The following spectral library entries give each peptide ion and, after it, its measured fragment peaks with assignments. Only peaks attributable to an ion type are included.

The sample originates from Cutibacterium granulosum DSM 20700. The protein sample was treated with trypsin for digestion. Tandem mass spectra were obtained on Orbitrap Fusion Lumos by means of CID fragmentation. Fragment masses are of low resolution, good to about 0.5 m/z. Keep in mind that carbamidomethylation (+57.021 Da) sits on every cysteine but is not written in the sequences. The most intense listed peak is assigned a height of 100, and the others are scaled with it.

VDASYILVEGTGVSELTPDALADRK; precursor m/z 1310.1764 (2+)
518.40	15	b5-H2O
673.45	92	y6
674.51	31	y6 M+1
762.45	20	b7
885.59	77	y8
886.55	52	y8 M+1
986.75	40	y9
1099.71	29	y10
1187.61	31	b12-H2O
1188.54	15	b12-H2O M+1
1315.86	30	y12
1414.85	26	y13
1471.86	28	y14
1472.86	23	y14 M+1
1502.91	17	b15-H2O
1612.94	17	y16-NH3
1629.98	90	y16
1630.95	100	y16 M+1
1740.94	20	y17-H2O
1759.02	83	y17
1759.96	70	y17 M+1
1858.06	19	y18
1971.09	20	y19
1972.18	19	y19 M+1
Match confidence: almost certain

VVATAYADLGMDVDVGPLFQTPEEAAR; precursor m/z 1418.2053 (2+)
672.39	27	y6
673.44	12	y6 M+1
773.50	30	y7 or b8-H2O
791.37	7	b8
883.47	7	y8-H2O
884.52	8	y8-NH3
886.48	7	b9-H2O
901.48	12	y8
902.57	7	y8 M+1
961.54	6	b10
1048.59	22	y9
1049.64	14	y9 M+1
1074.52	5	b11-H2O
1092.59	6	b11
1207.65	13	b12
1258.76	25	y11
1288.82	7	b13-H2O
1306.72	16	b13
1315.74	100	y12
1316.74	76	y12 M+1
1421.82	4	b14
1502.86	13	b15-H2O
1520.89	29	b15
1521.81	33	b15 M+1
1529.80	22	y14
1577.81	10	b16
1629.03	11	y15
1629.89	11	y15 M+1
1788.06	7	b18
1789.05	10	b18 M+1
1931.93	10	y18
1935.05	5	b19
Match confidence: almost certain